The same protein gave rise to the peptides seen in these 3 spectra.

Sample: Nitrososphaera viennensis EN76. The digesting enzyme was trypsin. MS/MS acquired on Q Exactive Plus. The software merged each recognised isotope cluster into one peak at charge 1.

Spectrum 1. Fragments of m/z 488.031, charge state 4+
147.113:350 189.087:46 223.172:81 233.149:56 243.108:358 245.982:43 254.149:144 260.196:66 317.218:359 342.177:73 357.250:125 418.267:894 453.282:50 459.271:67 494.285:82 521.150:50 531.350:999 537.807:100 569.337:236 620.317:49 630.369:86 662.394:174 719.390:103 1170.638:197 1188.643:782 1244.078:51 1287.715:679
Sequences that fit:
  GGQVKVPIHASNVMITGLK [very high]
Interpreted peaks:
147.11 → y1
260.20 → y2
317.22 → y3
418.27 → y4
531.35 → y5
662.39 → y6
1170.64 → y11
243.11 → b3
342.18 → b4
569.34 → b6
494.29 → b10(2+)
537.81 → b11(2+)
1188.64 → b12
1287.72 → b13
620.32 → int(PIHASN)

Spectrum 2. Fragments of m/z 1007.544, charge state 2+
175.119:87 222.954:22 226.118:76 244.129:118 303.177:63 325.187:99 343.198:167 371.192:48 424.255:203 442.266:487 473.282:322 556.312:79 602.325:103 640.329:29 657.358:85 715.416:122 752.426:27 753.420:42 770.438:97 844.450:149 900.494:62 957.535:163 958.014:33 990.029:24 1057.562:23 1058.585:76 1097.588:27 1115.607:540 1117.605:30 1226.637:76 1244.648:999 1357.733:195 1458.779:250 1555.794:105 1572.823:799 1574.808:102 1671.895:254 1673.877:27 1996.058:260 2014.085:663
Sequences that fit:
  VDKVNTIEGTLEIEGIQR [very high]
Interpreted peaks:
175.12 → y1
303.18 → y2
473.28 → y4
602.33 → y5
715.42 → y6
844.45 → y7
957.54 → y8
1058.59 → y9
1115.61 → y10
1244.65 → y11
1357.73 → y12
1458.78 → y13
1572.82 → y14
1671.90 → y15
900.49 → y16(2+)
958.01 → y17(2+)
343.20 → b3
442.27 → b4
556.31 → b5
657.36 → b6
770.44 → b7
1057.56 → b10
1097.59 → y10-H2O
1226.64 → y11-H2O
1555.79 → y14-NH3
325.19 → b3-H2O
424.26 → b4-H2O
640.33 → b6-NH3
752.43 → b7-H2O
753.42 → b7-NH3
2014.09 → precursor
244.13 → int(DK)

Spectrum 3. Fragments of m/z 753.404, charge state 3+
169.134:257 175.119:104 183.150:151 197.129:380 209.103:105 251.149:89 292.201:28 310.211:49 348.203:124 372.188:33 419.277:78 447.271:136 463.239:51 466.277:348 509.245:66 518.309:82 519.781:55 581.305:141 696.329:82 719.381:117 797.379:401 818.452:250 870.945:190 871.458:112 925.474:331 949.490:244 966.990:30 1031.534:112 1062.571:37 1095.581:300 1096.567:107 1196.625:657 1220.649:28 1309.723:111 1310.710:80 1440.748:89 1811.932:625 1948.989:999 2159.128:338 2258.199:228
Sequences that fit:
  VPIHASNVMITGLKTDDKYR [very high]
Interpreted peaks:
175.12 → y1
466.28 → y3
581.31 → y4
696.33 → y5
797.38 → y6
925.47 → y7
463.24 → y7(2+)
519.78 → y8(2+)
1095.58 → y9
1196.63 → y10
1309.72 → y11
1440.75 → y12
870.95 → y15(2+)
1811.93 → y16
1948.99 → y17
1031.53 → y18(2+)
2159.13 → y19
197.13 → b2
310.21 → b3
447.27 → b4
518.31 → b5
719.38 → b7
818.45 → b8
949.49 → b9
1062.57 → b10
1220.65 → b12
292.20 → b3-H2O
169.13 → a2
419.28 → a4
2258.20 → precursor
209.10 → int(HA)
251.15 → int(IH)
348.20 → int(PIH)
372.19 → int(ASNV)

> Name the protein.
Large ribosomal subunit protein uL24 (rpl24p, A0A060HGH2).

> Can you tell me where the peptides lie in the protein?
VDKVNTIEGTLEIEGIQR (58-75), GGQVKVPIHASNVMITGLK (80-98), VPIHASNVMITGLKTDDKYR (85-104).

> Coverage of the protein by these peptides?
Together they cover 43 out of 149 residues (29%).